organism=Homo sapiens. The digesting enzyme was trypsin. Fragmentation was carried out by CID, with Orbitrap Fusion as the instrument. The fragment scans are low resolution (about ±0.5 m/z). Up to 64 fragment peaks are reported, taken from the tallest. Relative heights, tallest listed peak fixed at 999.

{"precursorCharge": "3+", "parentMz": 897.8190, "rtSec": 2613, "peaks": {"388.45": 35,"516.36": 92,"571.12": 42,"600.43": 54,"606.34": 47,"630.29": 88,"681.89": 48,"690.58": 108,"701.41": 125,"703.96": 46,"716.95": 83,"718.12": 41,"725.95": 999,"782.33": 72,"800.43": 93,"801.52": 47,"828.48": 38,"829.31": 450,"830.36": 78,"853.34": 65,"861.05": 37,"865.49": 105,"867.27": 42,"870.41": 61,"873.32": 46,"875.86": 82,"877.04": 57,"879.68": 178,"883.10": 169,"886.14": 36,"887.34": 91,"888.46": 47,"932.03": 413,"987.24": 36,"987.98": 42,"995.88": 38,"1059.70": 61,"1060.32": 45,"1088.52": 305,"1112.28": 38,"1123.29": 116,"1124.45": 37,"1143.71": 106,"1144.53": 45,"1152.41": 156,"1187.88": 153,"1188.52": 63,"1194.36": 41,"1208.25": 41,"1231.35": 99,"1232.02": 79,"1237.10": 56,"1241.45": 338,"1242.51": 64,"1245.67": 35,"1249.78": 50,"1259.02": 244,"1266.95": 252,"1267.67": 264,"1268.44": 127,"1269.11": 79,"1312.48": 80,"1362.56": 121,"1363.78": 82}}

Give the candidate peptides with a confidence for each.
* [TMT6plex]-SAQGGAQPSVEAPAAPRPTATQLTR, firm, 99%

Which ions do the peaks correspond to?
516.36: b3, 606.34: y11^2, 630.29: b5, 690.58: y13^2, 701.41: b6, 716.95: y14-H2O^2, 725.95: y14^2, 829.31: b7, 830.36: b7+i, 870.41: y8-NH3, 887.34: y8, 888.46: y8+i, 932.03: y18^2, 995.88: y19^2, 1088.52: y22^2 or b21^2, 1152.41: b22^2 or y23^2, 1187.88: y24^2, 1241.45: b11, 1242.51: b11+i, 1259.02: b24^2, 1312.48: b12

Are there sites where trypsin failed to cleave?
No site was missed.